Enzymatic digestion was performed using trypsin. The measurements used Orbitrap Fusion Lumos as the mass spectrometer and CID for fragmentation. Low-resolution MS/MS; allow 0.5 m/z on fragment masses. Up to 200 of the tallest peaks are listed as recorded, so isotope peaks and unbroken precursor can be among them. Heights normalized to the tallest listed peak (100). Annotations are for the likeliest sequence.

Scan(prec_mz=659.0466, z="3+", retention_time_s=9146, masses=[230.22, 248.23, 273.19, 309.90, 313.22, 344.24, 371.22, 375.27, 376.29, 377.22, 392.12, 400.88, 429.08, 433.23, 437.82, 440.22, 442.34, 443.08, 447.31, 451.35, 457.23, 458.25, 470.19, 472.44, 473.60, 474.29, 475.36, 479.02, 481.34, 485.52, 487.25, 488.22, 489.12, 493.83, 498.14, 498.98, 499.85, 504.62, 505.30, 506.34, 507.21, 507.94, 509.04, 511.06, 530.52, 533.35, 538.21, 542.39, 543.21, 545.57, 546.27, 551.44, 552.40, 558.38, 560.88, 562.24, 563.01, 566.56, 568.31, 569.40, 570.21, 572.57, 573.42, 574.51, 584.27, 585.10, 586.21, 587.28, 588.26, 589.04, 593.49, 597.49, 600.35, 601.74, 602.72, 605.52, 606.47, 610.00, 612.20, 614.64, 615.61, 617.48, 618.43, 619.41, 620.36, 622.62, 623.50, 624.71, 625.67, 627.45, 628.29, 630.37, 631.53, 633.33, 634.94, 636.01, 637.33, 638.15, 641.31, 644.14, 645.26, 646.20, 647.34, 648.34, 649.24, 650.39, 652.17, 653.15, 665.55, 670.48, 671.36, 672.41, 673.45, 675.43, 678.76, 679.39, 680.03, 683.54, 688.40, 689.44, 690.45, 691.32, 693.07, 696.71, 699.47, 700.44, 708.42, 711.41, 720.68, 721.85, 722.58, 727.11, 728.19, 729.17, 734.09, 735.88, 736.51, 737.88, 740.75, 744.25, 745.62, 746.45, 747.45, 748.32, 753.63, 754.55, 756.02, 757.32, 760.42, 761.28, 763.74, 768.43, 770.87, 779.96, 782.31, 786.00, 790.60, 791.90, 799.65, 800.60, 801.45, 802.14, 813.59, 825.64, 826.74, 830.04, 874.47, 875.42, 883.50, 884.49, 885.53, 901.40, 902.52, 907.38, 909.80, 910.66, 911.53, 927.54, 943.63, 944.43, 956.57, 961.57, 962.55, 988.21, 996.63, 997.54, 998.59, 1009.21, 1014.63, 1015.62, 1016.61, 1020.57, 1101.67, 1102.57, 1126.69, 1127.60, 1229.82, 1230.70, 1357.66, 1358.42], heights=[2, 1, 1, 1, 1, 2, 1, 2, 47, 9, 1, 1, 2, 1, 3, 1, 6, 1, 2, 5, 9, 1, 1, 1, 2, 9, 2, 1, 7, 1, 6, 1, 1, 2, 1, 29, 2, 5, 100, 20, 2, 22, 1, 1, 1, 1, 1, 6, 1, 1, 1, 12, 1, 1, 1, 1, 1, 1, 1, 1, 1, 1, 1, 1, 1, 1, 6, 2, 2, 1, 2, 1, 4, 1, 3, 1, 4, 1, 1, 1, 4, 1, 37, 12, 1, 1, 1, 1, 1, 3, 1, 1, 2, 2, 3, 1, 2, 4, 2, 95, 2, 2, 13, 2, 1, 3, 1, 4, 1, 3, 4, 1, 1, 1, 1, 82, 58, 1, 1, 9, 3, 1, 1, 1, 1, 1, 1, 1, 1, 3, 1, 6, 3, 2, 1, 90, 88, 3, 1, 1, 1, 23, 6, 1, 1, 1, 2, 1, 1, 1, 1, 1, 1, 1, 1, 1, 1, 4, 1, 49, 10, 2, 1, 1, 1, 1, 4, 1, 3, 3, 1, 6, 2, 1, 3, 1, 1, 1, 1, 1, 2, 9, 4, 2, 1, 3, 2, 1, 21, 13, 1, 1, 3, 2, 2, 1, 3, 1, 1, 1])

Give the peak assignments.
376.29 (y1+) | 505.30 (y2+) | 618.43 (y3+) | 689.44 (y4+) | 746.45 (y5+) | 874.47 (y6+) | 437.82 (y6++) | 961.57 (y7+) | 481.34 (y7++) | 474.29 (b2+) | 1014.63 (b7+) | 507.94 (b7++) | 1101.67 (b8+) | 551.44 (b8++) | 1229.82 (b9+) | 644.14 (b10++) | 679.39 (b11++) | 735.88 (b12++) | 800.60 (b13++) | 487.25 (y2-H2O+) | 600.35 (y3-H2O+) | 883.50 (b6-H2O+) | 884.49 (b6-NH3+) | 997.54 (b7-NH3+) | 498.98 (b7-H2O++) | 542.39 (b8-H2O++) | 634.94 (b10-H2O++) | 377.22 (y1+ isotope) | 475.36 (b2+ isotope) | 488.22 (y2-H2O+ isotope) | 506.34 (y2+ isotope) | 619.41 (y3+ isotope) | 690.45 (y4+ isotope) | 747.45 (y5+ isotope) | 875.42 (y6+ isotope) | 885.53 (b6-NH3+ isotope) | 962.55 (y7+ isotope) | 998.59 (b7-NH3+ isotope) | 1015.62 (b7+ isotope) | 1102.57 (b8+ isotope) | 1230.70 (b9+ isotope)

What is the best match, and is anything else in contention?
(+229.16)-MLPTQTISQGAIEK(+229.16), 99%

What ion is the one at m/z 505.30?
m/z 505.30 is identified as y2+, representing the last 2 residues (EK), charge 1+.

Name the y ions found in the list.
y1, y2, y3, y4, y5, y6 and y7.